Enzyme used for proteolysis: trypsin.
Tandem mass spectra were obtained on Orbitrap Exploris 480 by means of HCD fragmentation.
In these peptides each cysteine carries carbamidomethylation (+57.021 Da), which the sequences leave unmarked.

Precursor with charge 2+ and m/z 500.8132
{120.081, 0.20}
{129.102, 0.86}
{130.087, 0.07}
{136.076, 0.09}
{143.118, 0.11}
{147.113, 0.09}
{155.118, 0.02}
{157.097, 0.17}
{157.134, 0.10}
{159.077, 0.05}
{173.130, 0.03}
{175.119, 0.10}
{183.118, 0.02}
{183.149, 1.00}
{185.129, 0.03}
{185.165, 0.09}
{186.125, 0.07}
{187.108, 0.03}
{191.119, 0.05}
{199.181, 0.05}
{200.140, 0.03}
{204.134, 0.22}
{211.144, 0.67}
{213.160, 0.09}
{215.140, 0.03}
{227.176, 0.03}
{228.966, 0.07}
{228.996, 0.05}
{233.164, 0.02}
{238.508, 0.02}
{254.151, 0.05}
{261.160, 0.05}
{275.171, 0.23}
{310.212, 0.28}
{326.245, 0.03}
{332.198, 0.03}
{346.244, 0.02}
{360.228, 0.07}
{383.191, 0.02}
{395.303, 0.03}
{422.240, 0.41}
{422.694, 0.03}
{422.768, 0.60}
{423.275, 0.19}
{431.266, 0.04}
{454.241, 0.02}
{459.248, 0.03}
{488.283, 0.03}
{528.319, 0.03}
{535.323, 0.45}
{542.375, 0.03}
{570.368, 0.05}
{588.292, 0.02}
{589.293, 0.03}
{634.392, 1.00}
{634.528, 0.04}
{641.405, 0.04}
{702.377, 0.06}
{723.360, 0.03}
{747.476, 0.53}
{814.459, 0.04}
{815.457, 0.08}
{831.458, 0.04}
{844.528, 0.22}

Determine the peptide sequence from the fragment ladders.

The precursor sits at m/z 500.8132 with charge 2+, so the neutral mass is 999.612 Da.

Take water plus a proton (19.018) as the start and read the y series from the C-terminus:
y1 147.113: +128.095 = K
y2 204.134: +57.021 = G
y3 275.171: +71.037 = A
y4 422.240: +147.069 = F
y5 535.323: +113.083 = L/I
y6 634.392: +99.069 = V
y7 747.476: +113.084 = L/I
y8 844.528: +97.052 = P
From the last y ion up to MH+: 156.09 = a gap that may be R, or G + V (this step gives no order)

Start at 1.007 (a proton) and follow the b series from the N-terminus:
b ion 157.097: +156.090 = a gap that may be R, or G + V (this step gives no order)
b ion 254.151: +97.054 = P

That gives <gap 156.090>PLVLFAGK; these steps do not settle the rest. Each L may be isoleucine.

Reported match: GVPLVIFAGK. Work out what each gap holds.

156.090 = GV (calculated 156.090)
Total: 999.612 Da calculated, 999.612 Da from the precursor.

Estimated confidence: very strong, 99%
Matched peaks:
| m/z | ion |
|---|---|
| 120.08 | immonium F |
| 129.10 | a2 |
| 130.09 | y1-NH3 |
| 147.11 | y1 |
| 157.10 | b2 |
| 183.15 | PL-CO internal |
| 185.17 | LV-CO internal |
| 186.13 | y2-H2O |
| 187.11 | y2-NH3 |
| 204.13 | y2 |
| 211.14 | PL internal |
| 213.16 | LV internal |
| 233.16 | IF-CO internal |
| 254.15 | b3 |
| 261.16 | IF internal |
| 275.17 | y3 |
| 310.21 | VPL internal |
| 326.25 | LVI internal |
| 332.20 | IFA internal |
| 360.23 | VIF internal |
| 422.24 | y4 |
| 422.77 | y8++ |
| 431.27 | VIFA internal |
| 535.32 | y5 |
| 570.37 | PLVIF internal |
| 634.39 | y6 |
| 641.41 | PLVIFA internal |
| 747.48 | y7 |
| 844.53 | y8 |